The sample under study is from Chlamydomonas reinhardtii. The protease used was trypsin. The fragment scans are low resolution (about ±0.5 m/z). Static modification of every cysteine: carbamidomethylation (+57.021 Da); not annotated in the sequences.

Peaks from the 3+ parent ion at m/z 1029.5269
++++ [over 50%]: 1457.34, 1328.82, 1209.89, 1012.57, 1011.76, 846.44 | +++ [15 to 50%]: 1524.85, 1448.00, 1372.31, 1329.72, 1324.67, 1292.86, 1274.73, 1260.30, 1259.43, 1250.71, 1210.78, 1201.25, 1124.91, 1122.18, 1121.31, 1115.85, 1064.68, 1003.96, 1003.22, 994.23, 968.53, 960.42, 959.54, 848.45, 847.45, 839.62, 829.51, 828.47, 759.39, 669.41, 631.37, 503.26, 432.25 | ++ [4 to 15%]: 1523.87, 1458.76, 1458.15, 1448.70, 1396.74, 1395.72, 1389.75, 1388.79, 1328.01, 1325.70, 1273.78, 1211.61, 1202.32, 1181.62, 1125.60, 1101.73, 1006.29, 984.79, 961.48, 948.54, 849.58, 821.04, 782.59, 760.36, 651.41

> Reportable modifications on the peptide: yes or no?
Negative.

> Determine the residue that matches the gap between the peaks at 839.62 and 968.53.
With a residue mass of 129.04, glutamate (E) matches the gap of 128.91.

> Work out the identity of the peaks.
y4: 432.25
y5 +A: 503.26
y6 +Q: 631.37
y7 +Q: 759.39
y8 +S: 846.44
y9 +L: 959.54
y11 +AA: 1101.73
y14 +SSN: 1389.75
y16++ +SS: 782.59
y24++: 1209.89
y25++ +V: 1259.43
b7: 669.41
b9 +GL: 839.62
b10 +E: 968.53
b13 +DQL: 1324.67
b14 +A: 1395.72
b15 +Q: 1523.87
b22++: 1064.68
b23++ +L: 1121.31
b26++ +SQQ: 1292.86
b27++ +A: 1328.01
y8-H2O: 828.47
y10-H2O: 1012.57
y15-H2O: 1458.76
b7-H2O: 651.41
y7 isotope: 760.36
y8-H2O isotope: 829.51
y8 isotope: 847.45
b13 isotope: 1325.70
b14 isotope: 1396.74

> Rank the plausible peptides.
#1 ALQGTVVGLEDQLAQSSSSNAALSQQASGLR (99%)